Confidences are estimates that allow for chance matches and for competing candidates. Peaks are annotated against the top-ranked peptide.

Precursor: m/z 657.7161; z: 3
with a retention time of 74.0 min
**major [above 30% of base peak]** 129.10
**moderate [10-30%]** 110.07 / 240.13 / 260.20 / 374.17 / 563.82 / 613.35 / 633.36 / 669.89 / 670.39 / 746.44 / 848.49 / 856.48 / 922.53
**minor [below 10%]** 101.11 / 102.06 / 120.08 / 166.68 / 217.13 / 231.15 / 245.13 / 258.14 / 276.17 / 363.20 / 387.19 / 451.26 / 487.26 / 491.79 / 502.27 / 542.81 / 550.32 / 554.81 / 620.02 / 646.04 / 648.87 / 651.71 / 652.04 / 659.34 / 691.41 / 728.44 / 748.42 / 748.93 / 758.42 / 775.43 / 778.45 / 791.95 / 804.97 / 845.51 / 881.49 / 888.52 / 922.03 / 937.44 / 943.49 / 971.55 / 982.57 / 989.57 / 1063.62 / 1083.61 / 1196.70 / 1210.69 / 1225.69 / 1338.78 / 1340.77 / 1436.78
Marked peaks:
260.20,y2 +KI
633.36,y5 +PFE
746.44,y6 +L
845.51,y7 +V
982.57,y8 +H
491.79,y8 2+
1083.61,y9 +T
1196.70,y10 +I
748.42,y13 2+ +DAL
804.97,y14 2+ +L
848.49,y15 2+ +S
922.03,y16 2+ +F
276.17,b2 +KF
363.20,b3 +S
775.43,b7
888.52,b8 +I
989.57,b9 +T
563.82,b10 2+ +H
1225.69,b11 +V
613.35,b11 2+
1338.78,b12 +L
669.89,b12 2+
791.95,b14 2+ +PF
856.48,b15 2+ +E
971.55,b9-H2O
554.81,b10-H2O 2+
101.11,a1
651.71,precursor-H2O 3+
652.04,precursor-NH3 3+
217.13,PF-CO internal
240.13,EK-H2O internal
245.13,PF internal
258.14,EK internal
374.17,PFE internal
387.19,SLDA internal
451.26,ITHV internal
487.26,LPFE internal
502.27,PFEK internal
102.06,E immonium
110.07,H immonium
120.08,F immonium
670.39,b12 2+ isotope
748.93,y13 2+ isotope
922.53,y16 2+ isotope
Leading candidate: KFSLDALITHVLPFEKI
Probability: 0.99
Mods: none
Elemental formula: C95H151N21O24
Calculated mass: 1970.1241 Da
Backbone bonds with an ion: 12 of 16
Residues the ladder does not order: D5-L7, P13-F14, K16-I17

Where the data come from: The origin of the sample is Homo sapiens. Sample details: clinical group: histologically normal; time: adult; material: liver; extract: SDS-PAGE gel protein fractionation; method: gel fractionation, LTQ Orbitrap Velos; fraction: 08. Note that fragmentation was by HCD.